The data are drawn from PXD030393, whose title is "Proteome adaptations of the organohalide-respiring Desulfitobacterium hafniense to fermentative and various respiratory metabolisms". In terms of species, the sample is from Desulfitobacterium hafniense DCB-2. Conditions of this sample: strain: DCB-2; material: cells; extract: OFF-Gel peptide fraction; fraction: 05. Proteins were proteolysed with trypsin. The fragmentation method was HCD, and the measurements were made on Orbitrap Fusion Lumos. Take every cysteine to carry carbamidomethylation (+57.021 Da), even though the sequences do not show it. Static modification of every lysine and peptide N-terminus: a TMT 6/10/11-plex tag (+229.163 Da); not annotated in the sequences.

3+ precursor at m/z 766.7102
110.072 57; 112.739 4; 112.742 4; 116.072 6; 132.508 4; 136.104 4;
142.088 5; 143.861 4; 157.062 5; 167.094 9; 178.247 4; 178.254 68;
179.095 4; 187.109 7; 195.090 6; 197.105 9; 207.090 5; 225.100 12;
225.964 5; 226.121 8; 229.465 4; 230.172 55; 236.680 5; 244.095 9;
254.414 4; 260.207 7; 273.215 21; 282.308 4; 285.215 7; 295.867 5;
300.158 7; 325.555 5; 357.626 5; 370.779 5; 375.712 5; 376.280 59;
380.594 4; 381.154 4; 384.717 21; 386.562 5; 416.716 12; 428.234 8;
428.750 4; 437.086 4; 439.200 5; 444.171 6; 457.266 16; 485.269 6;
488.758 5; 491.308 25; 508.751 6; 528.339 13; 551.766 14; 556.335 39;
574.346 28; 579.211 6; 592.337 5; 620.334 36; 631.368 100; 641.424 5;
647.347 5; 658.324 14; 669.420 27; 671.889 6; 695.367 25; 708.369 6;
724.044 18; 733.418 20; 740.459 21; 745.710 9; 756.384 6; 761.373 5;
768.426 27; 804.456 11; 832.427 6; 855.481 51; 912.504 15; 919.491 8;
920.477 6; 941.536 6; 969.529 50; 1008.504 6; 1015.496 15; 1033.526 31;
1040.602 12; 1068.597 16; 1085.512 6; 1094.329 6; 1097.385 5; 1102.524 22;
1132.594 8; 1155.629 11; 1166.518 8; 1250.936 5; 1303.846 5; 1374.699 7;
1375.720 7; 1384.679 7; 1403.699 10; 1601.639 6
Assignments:
- immonium H, 110.072
- tag ion, 230.172
- internal-ADG, 244.095
- internal-LAD, 300.158
- y1, 376.280
- y5-CH4SO^2, 384.717
- y5^2, 416.716
- b3-CH4SO, 457.266
- y2, 491.308
- b4-CH4SO, 556.335
- y3-CH4SO, 574.346
- a4, 592.337
- b4, 620.334
- y4-CH4SO, 631.368
- b5-CH4SO, 669.420
- y4, 695.367
- b5, 733.418
- b6-CH4SO, 740.459
- y5-CH4SO, 768.426
- b6, 804.456
- y5, 832.427
- b7-CH4SO, 855.481
- b8-CH4SO, 912.504
- b7, 919.491
- b9-CH4SO, 969.529
- y7-CH4SO, 1015.496
- b9, 1033.526
- b10-CH4SO, 1068.597
- y8-CH4SO, 1102.524
- b10, 1132.594
- b11-CH4SO, 1155.629
- y8, 1166.518
Call: M(+15.99)GSVLADGGVSCSHGM(+15.99)DK
Reliability: 99%
Modifications: oxidation on M1 and oxidation on M16 | Calculated monoisotopic mass: 2297.0856 Da | Precursor error: +10.1 ppm | Intensity explained: 62% | Cleavages seen: 10 of 17 | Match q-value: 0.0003 | Species: Desulfitobacterium hafniense